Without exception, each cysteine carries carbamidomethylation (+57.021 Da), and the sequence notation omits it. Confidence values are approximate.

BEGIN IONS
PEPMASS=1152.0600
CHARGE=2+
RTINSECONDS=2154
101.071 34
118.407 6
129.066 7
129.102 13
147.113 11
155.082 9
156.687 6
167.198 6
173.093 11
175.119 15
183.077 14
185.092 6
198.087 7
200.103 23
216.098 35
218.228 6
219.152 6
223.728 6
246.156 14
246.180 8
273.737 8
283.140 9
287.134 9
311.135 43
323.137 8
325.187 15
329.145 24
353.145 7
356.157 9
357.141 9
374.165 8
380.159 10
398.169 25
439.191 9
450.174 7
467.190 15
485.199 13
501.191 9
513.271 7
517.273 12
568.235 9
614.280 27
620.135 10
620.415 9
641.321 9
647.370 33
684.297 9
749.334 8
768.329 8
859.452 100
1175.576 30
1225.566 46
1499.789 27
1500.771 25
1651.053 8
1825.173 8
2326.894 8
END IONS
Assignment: EAQSSQATPVQTSQPDSSNIVK at M+1
Estimated probability: 85%
Competing matches: EAQSSQATPVQ(deam)TSQPDSSNIVK 5%
Modifications: none | Formula: C94H156N28O39 | Bonds covered: 7 of 21 | From protein: 5'-3' exoribonuclease 1 (XRN1, Q8IZH2) | Position in protein: 1622-1643 | Taxon: Homo sapiens | Measured neutral mass: 2302.105 Da (M+1 peak)
Peak labels for the first candidate:
- Imm-Q, 101.071
- y1-H2O, 129.102
- y1, 147.113
- a2, 173.093
- b2-H2O, 183.077
- y2, 246.180
- internal-AQS, 287.134
- b3-H2O, 311.135
- internal-PVQ, 325.187
- b3, 329.145
- internal-AQSS, 374.165
- b4-H2O, 398.169
- b5-H2O, 485.199
- internal-PDSSN, 501.191
- internal-PVQTS, 513.271
- internal-PDSSNI, 614.280
- internal-PVQTSQ, 641.321
- y6, 647.370
- b7-H2O, 684.297
- y8, 859.452
- y11, 1175.576
- y14, 1499.789

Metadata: The sample material stems from Homo sapiens. Experimental condition: strain: primary human umbilical vein endothelial cells (HUVEC); material: cells; extract: nuclear protein fraction; treatment: untreated control; method: Q Exactive, data-dependent label-free. The peptides come from proteins digested with trypsin. The data were collected using HCD fragmentation.